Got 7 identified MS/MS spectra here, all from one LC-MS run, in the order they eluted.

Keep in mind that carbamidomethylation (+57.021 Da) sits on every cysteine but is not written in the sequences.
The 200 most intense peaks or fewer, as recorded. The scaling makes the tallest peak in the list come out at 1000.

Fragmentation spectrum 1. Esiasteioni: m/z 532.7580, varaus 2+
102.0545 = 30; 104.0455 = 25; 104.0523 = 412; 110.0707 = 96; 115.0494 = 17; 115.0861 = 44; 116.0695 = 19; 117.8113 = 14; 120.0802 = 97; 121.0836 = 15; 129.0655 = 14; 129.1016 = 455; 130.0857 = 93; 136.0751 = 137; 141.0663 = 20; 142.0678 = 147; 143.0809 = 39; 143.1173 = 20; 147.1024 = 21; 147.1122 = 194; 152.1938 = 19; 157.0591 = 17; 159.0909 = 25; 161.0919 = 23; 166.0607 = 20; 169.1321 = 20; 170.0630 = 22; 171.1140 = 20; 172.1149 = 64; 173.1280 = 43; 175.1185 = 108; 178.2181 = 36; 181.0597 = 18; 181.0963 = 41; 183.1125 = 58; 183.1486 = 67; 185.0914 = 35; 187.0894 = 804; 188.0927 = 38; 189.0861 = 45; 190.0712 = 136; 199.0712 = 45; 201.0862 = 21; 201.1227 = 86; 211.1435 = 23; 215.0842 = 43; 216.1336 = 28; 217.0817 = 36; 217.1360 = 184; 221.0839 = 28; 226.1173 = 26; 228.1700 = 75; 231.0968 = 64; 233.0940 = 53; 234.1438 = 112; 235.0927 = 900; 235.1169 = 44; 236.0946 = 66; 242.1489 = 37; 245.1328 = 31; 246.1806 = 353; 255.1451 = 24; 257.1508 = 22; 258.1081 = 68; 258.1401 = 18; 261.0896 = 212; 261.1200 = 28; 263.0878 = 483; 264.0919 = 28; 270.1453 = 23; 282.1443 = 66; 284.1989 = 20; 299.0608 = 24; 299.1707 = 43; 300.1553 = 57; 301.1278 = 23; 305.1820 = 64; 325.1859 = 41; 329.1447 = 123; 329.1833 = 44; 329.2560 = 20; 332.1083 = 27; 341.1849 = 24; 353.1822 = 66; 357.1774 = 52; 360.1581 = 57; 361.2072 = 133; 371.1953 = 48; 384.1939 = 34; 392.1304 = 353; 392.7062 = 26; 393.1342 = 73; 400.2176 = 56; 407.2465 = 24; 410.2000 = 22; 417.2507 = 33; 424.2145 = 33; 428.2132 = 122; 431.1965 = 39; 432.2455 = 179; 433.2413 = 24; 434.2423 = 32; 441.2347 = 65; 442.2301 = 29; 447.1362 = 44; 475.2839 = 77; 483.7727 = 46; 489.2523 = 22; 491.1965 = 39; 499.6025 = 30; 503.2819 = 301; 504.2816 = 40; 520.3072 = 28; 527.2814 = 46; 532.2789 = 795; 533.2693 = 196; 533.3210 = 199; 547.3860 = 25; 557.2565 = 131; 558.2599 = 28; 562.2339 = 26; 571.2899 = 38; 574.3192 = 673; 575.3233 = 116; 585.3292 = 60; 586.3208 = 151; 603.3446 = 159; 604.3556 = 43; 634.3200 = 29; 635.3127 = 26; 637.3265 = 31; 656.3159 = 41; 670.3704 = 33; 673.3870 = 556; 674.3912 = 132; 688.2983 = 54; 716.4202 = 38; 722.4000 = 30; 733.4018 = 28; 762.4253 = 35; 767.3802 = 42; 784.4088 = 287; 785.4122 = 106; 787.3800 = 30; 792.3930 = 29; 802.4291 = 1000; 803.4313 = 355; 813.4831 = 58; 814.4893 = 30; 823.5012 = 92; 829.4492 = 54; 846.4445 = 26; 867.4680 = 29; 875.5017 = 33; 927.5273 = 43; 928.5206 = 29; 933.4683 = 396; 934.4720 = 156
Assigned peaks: 147.1122 = y1, 246.1806 = y2, 361.2072 = y3, 432.2455 = y4, 503.2819 = y5, 574.3192 = y6, 673.3870 = y7, 802.4291 = y8, 933.4683 = y9, 263.0878 = b2, 392.1304 = b3, 491.1965 = b4, 562.2339 = b5, 129.1016 = y1-H2O, 130.0857 = y1-NH3, 228.1700 = y2-H2O, 235.0927 = a2, 115.0861 = int(AA-CO), 143.0809 = int(AA), 143.1173 = int(VA-CO), 171.1140 = int(VA), 233.0940 = int(ME-CO), 242.1489 = int(VAA), 258.1081 = int(AAD), 261.0896 = int(ME), 282.1443 = int(EVA-H2O), 300.1553 = int(EVA), 329.1447 = int(AAAD), 357.1774 = int(AADV), 360.1581 = int(MEV), 431.1965 = int(MEVA), 102.0545 = Imm-E, 104.0523 = Imm-M, 236.0946 = a2 isotope, 264.0919 = b2 isotope, 393.1342 = b3 isotope, 504.2816 = y5 isotope, 575.3233 = y6 isotope, 674.3912 = y7 isotope, 803.4313 = y8 isotope, 934.4720 = y9 isotope
Best match: MMEVAAADVK
Posterior probability: 0.99
Mods: none
Elemental formula: C44H77N11O15S2
Matched intensity: 53%
Bonds covered: 9 of 9

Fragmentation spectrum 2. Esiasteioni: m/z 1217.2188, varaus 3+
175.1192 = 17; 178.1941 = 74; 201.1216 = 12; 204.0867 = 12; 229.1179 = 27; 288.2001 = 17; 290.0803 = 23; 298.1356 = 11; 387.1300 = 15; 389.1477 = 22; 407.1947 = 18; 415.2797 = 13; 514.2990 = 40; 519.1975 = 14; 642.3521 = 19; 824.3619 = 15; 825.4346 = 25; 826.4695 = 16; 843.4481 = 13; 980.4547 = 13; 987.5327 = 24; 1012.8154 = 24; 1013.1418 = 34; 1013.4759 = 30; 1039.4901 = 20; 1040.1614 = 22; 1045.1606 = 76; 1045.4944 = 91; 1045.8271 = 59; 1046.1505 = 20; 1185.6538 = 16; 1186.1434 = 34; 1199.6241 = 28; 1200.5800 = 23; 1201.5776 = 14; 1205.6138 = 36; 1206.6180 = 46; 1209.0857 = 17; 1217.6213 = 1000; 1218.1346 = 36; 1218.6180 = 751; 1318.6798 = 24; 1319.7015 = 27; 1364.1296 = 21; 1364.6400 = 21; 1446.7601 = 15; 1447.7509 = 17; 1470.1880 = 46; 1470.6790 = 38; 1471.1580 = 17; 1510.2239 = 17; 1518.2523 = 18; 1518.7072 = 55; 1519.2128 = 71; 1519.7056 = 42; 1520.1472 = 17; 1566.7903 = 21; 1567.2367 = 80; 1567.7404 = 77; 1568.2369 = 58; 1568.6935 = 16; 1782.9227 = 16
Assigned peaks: 175.1192 = y1, 288.2001 = y2, 514.2990 = y4, 642.3521 = y5, 826.4695 = y7, 1205.6138 = y10, 1318.6798 = y11, 1446.7601 = y12, 229.1179 = b2, 389.1477 = b3, 1568.6935 = b26++, 1566.7903 = y13-NH3, 201.1216 = a2, 387.1300 = int(CEP), 407.1947 = int(PPPD), 1206.6180 = y10 isotope
Best match: VECEPPPDTQCHVTCQQHQLSYEALQPELR
Posterior probability: 0.90
Mods: only the fixed ones
Elemental formula: C153H237N45O53S3
Matched intensity: 10%
Bonds covered: 10 of 29

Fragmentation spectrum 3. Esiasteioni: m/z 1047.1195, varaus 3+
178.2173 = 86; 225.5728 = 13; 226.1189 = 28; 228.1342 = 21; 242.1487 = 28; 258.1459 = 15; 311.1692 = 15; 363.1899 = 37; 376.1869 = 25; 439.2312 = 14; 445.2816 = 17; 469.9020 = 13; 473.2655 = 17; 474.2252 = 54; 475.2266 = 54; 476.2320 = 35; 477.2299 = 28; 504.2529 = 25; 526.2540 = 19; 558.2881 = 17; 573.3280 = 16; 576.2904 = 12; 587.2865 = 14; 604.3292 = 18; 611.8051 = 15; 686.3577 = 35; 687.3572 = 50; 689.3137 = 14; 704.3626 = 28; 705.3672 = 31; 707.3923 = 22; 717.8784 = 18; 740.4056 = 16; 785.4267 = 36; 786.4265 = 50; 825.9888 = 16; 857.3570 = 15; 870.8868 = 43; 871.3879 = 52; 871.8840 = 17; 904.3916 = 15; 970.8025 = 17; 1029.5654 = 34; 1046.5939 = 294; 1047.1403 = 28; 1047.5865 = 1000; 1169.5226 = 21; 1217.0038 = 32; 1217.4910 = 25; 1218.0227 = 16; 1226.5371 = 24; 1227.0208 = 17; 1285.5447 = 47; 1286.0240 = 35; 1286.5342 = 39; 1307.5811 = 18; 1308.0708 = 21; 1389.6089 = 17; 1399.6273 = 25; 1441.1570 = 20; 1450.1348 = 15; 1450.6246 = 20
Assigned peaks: 363.1899 = y3, 526.2540 = y4, 689.3137 = y5, 870.8868 = y13++, 1217.0038 = y19++, 1285.5447 = y20++, 242.1487 = b2, 707.3923 = b6, 1399.6273 = b12, 1307.5811 = b21++, 258.1459 = y2-H2O, 439.2312 = b4-H2O, 871.3879 = y13++ isotope, 871.8840 = y13++ 2nd isotope
Best match: IQNTLHCCGVTDYRDWTDTNYYSEK
Posterior probability: 0.90
Mods: only the fixed ones
Elemental formula: C134H195N37O47S2
Matched intensity: 13%
Bonds covered: 7 of 24

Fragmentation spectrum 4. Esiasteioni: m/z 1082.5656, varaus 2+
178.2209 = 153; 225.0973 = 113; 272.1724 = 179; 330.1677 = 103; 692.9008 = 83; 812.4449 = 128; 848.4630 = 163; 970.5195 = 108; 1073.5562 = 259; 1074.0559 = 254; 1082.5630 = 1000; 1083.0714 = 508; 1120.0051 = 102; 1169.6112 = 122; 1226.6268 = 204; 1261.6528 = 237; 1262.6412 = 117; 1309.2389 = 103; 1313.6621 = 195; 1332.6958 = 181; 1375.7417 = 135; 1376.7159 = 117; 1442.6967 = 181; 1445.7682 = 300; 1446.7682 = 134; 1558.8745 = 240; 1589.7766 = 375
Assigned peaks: 272.1724 = y2, 848.4630 = y8, 1261.6528 = y12, 1332.6958 = y13, 1445.7682 = y14, 1558.8745 = y15, 970.5195 = y18++, 225.0973 = b2, 1073.5562 = p-H2O++, 1082.5630 = p++, 1074.0559 = p-H2O++ isotope, 1083.0714 = p++ isotope, 1446.7682 = y14 isotope
Best match: HSPFHLLAGLQDGTLAAYPR
Posterior probability: 0.90
Mods: none
Elemental formula: C99H150N28O27
Matched intensity: 63%
Bonds covered: 7 of 19

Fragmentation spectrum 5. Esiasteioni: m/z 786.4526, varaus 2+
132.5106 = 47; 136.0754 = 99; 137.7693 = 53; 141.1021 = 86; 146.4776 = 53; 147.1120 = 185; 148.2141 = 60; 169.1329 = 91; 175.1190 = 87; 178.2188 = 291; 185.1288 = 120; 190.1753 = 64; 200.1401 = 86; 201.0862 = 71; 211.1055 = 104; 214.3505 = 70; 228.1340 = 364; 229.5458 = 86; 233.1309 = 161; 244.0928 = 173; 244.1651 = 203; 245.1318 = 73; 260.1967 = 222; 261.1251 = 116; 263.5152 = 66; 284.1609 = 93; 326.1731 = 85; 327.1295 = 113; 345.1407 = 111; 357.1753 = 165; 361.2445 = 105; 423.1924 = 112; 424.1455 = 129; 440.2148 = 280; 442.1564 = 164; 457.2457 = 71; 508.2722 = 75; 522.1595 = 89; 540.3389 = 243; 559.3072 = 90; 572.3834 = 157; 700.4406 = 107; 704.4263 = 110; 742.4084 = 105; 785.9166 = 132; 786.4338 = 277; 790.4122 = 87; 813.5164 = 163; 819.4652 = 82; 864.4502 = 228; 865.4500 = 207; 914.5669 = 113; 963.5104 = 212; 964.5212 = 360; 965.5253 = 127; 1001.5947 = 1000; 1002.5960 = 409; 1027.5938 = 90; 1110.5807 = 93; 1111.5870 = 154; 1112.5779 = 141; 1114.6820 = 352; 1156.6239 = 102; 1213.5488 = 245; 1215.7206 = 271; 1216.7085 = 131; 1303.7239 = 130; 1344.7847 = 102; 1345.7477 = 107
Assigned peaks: 147.1120 = y1, 260.1967 = y2, 572.3834 = y5, 700.4406 = y6, 813.5164 = y7, 914.5669 = y8, 1001.5947 = y9, 1114.6820 = y10, 1215.7206 = y11, 1344.7847 = y12, 228.1340 = b2, 357.1753 = b3, 211.1055 = b2-NH3, 440.2148 = b4-H2O, 1110.5807 = b10-H2O, 200.1401 = a2, 327.1295 = int(NET-H2O), 345.1407 = int(NET), 1002.5960 = y9 isotope
Best match: LNETISTLQQAILK
Posterior probability: 0.99
Mods: none
Elemental formula: C69H122N18O23
Matched intensity: 41%
Bonds covered: 10 of 13

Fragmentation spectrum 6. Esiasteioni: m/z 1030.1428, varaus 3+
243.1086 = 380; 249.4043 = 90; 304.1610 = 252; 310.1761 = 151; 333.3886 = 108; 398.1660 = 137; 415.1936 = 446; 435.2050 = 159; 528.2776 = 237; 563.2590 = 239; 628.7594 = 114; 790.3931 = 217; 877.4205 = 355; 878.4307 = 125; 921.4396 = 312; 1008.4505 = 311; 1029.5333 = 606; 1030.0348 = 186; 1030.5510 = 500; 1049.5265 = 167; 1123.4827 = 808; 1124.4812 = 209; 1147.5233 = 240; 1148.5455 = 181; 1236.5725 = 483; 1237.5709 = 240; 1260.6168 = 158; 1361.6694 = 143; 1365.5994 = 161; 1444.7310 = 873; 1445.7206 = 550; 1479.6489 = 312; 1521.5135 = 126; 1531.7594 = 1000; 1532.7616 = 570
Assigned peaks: 435.2050 = y3, 563.2590 = y4, 790.3931 = y6, 877.4205 = y7, 1008.4505 = y8, 1123.4827 = y9, 1236.5725 = y10, 1365.5994 = y11, 1479.6489 = y12, 1147.5233 = b10, 1260.6168 = b11, 1361.6694 = b12, 243.1086 = int(QN), 878.4307 = y7 isotope, 1124.4812 = y9 isotope, 1237.5709 = y10 isotope
Best match: LKEAQNTCAMLTTFNEIDMSNIQEMR
Posterior probability: 0.90
Mods: only the fixed ones
Elemental formula: C127H210N36O45S4
Matched intensity: 41%
Bonds covered: 12 of 25
Probable second peptide in the scan: ATNQISPAQVQGYFMLYK, 2+, precursor 1030.02. Ions: 310.1761 = y2, 415.1936 = b4, 528.2776 = b5, 1444.7310 = y12, 1531.7594 = y13

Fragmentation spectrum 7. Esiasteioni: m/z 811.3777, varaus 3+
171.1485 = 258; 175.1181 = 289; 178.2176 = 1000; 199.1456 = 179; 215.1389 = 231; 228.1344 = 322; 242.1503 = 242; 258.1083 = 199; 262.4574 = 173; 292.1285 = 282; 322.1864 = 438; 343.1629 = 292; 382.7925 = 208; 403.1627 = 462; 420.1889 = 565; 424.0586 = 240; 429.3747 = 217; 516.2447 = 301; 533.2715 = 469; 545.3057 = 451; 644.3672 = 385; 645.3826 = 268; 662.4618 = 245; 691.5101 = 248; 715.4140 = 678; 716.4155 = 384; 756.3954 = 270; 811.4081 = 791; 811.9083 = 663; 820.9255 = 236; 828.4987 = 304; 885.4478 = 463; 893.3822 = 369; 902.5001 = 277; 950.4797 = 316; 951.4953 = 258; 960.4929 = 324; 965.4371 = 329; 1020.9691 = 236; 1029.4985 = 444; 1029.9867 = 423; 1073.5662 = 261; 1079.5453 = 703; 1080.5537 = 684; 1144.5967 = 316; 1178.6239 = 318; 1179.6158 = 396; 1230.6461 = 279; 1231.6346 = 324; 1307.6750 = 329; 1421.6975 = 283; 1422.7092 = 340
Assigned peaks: 175.1181 = y1, 322.1864 = y2, 756.3954 = y12++, 820.9255 = y13++, 885.4478 = y14++, 965.4371 = y15++, 1029.4985 = y16++, 228.1344 = b3, 1020.9691 = y16-NH3++
Best match: GGLM[Oxidation]QCEELIAYLRDESEFR
Posterior probability: 0.90
Mods: oxidation on M4
Elemental formula: C103H162N28O36S2
Matched intensity: 16%
Bonds covered: 8 of 19

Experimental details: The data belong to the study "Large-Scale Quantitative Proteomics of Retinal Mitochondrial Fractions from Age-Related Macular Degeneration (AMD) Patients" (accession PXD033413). Species: Homo sapiens. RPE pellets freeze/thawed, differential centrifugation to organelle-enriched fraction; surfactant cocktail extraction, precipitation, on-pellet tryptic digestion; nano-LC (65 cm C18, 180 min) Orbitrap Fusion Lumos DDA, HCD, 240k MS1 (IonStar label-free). Recorded for this sample: material: retinal pigment epithelium, organelle-enriched fraction; clinical group: early AMD (Minnesota Grading System stage 2). Peptides were produced with trypsin as the protease. MS used: Orbitrap Fusion Lumos.